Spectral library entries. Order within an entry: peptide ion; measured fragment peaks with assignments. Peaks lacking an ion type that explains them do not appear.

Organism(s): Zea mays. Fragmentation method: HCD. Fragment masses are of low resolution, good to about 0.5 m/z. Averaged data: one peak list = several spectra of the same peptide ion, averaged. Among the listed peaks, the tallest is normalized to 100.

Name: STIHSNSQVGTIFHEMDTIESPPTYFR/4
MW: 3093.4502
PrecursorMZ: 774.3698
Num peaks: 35
136.06 10 Imm-Y
175.19 9 y1
342.40 17 y5++
390.88 80 y6++
411.40 7 a4
439.36 14 b4
485.36 9 y3
526.35 8 b5
586.47 15 y4
640.47 7 b6
683.47 100 y5
684.46 35 y5 isotope
727.45 7 b7
755.72 11 b14++
763.54 8 y6-NH3
780.54 82 y6
781.53 33 y6 isotope
820.19 24 b15++
837.55 9 b8-H2O or b23+++
855.51 15 b8
867.52 59 y7
868.52 25 y7 isotope
885.75 14 b16++
943.21 47 b17++
954.62 15 b9
955.61 8 b9 isotope
978.63 14 y8-H2O
984.75 81 b18-H2O++
993.74 45 b18++
996.58 47 y8
997.60 23 y8 isotope
1041.27 17 b19-H2O++
1114.76 14 b20++
1149.36 9 b21-H2O++
1372.79 8 b13
Match probability: 99%